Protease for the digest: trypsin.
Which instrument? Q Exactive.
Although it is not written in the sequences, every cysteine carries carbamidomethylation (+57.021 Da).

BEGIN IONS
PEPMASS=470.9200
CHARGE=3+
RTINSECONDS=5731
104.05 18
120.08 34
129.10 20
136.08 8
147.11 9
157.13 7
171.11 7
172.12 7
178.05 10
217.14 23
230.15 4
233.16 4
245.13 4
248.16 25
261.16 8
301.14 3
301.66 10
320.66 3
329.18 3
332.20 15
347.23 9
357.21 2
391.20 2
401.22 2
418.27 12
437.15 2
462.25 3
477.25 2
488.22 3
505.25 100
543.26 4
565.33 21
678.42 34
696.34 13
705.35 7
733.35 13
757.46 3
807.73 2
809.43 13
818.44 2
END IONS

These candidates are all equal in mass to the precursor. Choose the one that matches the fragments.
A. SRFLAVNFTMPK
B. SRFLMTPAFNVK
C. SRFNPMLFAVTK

Result: C, SRFNPMLFAVTK.

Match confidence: 90%
Peak annotations: 147.11 -> y1, 248.16 -> y2, 347.23 -> y3, 418.27 -> y4, 565.33 -> y5, 678.42 -> y6, 505.25 -> b4, 301.66 -> b5 2+, 733.35 -> b6, 129.10 -> y1-H2O, 230.15 -> y2-H2O, 488.22 -> b4-NH3, 477.25 -> a4, 705.35 -> a6, 171.11 -> AV internal, 217.14 -> ML-CO internal, 233.16 -> LF-CO internal, 245.13 -> ML internal, 261.16 -> LF internal, 332.20 -> LFA internal, 104.05 -> immonium M, 120.08 -> immonium F